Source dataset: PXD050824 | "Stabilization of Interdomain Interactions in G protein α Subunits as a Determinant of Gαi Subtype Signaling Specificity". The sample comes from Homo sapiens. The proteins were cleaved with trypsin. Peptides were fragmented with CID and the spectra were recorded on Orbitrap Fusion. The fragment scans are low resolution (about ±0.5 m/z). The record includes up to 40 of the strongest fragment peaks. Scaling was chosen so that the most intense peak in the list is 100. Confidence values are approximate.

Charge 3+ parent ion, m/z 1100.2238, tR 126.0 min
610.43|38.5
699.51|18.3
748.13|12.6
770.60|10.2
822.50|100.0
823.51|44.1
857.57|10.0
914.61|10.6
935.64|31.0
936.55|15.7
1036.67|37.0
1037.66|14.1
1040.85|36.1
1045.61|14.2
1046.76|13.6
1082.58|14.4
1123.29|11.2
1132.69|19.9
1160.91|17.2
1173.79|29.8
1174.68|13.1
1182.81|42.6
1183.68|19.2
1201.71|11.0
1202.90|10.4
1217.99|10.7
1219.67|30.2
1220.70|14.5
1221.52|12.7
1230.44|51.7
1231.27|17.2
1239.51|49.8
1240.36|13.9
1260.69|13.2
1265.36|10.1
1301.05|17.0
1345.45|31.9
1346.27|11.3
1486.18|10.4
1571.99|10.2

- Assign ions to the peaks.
  m/z 610.43: y3
m/z 699.51: b5
m/z 748.13: y11^2
m/z 770.60: b6
m/z 822.50: y5
m/z 823.51: y5 isotope
m/z 857.57: b7
m/z 914.61: b8
m/z 935.64: y6
m/z 936.55: y6 isotope
m/z 1036.67: y7
m/z 1037.66: y7 isotope
m/z 1040.85: y18^2
m/z 1045.61: b9
m/z 1123.29: b22-H2O^2
m/z 1132.69: b10
m/z 1173.79: y8 or b23-H2O^2
m/z 1182.81: b23^2
m/z 1201.71: b11-H2O
m/z 1202.90: b11-H2O isotope
m/z 1219.67: b11
m/z 1220.70: b11 isotope
m/z 1230.44: b24-H2O^2
m/z 1239.51: b24^2
m/z 1260.69: y9
m/z 1265.36: y23^2
m/z 1301.05: y24^2
m/z 1345.45: b26^2
m/z 1486.18: y28^2

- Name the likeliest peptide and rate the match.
  [TMT6plex]-VSSPVASGMSSPSGGSTVSFSHTLPDFSK[TMT6plex], probability 99%

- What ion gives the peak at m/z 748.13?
  At m/z 748.13 the ion is y11^2, which denotes the last 11 residues (SFSHTLPDFSK), charge 2+.